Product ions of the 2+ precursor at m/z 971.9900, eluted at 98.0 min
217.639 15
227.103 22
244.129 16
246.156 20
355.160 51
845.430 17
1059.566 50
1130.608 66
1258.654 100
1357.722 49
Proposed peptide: SGSPEQVQATIEILDEAR
How sure: good, 90%
Mods: none
Calculated mass: 1941.9643 Da
Explained intensity: 92%
Bond coverage: 6 of 17
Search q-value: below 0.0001
Neutral mass: 1941.965 Da
Residues the ladder does not order: S1-Q6, T10-I11, E12-E16, A17-R18
Explained peaks: 227.103 -> internal PE | 246.156 -> y2 | 355.160 -> internal PEQ | 845.430 -> y7 | 1059.566 -> y9 | 1130.608 -> y10 | 1258.654 -> y11 | 1357.722 -> y12

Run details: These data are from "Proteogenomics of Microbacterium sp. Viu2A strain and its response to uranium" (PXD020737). Species sampled: Microbacterium sp. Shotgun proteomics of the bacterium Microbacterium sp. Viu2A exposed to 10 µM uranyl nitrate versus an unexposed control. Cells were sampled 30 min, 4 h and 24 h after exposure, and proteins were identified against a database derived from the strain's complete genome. Sample conditions: strain: Viu2A. For digestion, trypsin was used. Which instrument? Q Exactive HF.